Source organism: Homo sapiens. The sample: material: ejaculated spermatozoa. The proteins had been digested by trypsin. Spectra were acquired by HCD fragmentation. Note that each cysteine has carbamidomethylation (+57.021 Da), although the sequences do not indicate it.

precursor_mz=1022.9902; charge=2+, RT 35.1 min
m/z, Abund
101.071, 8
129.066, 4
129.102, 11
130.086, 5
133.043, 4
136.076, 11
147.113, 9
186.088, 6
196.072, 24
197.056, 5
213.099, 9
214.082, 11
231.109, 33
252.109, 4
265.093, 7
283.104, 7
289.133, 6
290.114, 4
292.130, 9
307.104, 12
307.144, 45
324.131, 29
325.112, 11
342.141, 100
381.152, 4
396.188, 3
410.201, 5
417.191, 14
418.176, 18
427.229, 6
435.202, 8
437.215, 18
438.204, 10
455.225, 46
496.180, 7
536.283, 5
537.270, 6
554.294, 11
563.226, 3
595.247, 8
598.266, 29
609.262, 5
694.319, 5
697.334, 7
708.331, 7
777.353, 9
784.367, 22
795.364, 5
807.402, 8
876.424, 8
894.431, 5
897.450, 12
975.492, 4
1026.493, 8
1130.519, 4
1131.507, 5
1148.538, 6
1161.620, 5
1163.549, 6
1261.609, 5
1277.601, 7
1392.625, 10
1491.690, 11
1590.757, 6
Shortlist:
* (+42.01)-NGQLVVDNHEISVYQCK [very strong, 99%]
PTMs: acetylation on the N-terminus
Precursor mass error: -1.2 ppm
Intensity explained: 79%
Bond coverage: 15 of 16
Protein's organism: Homo sapiens
Ion assignments: imm(Q) at 101.071, a1 at 129.066, y1-H2O at 129.102, y1-NH3 at 130.086, imm(C(cam)) at 133.043, imm(Y) at 136.076, y1 at 147.113, a2 at 186.088, b2-H2O at 196.072, b2-NH3 at 197.056, b2 at 214.082, NH internal at 252.109, y2-H2O at 289.133, y2-NH3 at 290.114, YQ internal at 292.130, y2 at 307.144, b3-H2O at 324.131, b3-NH3 at 325.112, b3 at 342.141, NHE internal at 381.152, y3-H2O at 417.191, y3-NH3 at 418.176, a4 at 427.229, y3 at 435.202, b4-H2O at 437.215, b4 at 455.225, DNHE internal at 496.180, b5-H2O at 536.283, b5-NH3 at 537.270, b5 at 554.294, y4 at 598.266, y5 at 697.334, y6 at 784.367, y7 at 897.450, y8 at 1026.493, b10-H2O at 1130.519, b10-NH3 at 1131.507, b10 at 1148.538, y9 at 1163.549, b11 at 1261.609, y10 at 1277.601, y11 at 1392.625, y12 at 1491.690, y13 at 1590.757